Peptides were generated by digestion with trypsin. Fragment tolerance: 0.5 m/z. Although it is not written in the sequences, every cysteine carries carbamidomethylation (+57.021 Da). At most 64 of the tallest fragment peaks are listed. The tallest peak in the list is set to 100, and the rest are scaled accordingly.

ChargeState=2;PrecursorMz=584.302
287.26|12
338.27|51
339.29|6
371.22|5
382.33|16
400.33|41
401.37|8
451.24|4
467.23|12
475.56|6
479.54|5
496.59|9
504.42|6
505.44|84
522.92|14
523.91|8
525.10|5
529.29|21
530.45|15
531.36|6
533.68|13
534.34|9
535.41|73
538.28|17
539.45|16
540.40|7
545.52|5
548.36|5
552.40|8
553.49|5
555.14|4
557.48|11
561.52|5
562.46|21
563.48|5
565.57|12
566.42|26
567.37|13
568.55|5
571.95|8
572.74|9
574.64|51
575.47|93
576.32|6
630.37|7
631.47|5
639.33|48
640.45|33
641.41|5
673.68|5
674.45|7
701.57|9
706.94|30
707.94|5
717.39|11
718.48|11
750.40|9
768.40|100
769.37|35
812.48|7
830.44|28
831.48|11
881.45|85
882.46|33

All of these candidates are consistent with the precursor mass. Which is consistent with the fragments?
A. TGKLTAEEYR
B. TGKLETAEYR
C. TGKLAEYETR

It's B: TGKLETAEYR. Matches (b and y ions) = 11 for A, 14 for B and 8 for C.

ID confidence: 99%
Annotated peaks: b3 287.26, y2 338.27, b4-H2O 382.33, b4 400.33, b4 isotope 401.37, y3 467.23, y8++ 505.44, b5 529.29, y4 538.28, p-H2O++ 575.47, b6 630.37, y5 639.33, y6-H2O 750.40, y6 768.40, y6 isotope 769.37, b8-H2O 812.48, b8 830.44, b8 isotope 831.48, y7 881.45, y7 isotope 882.46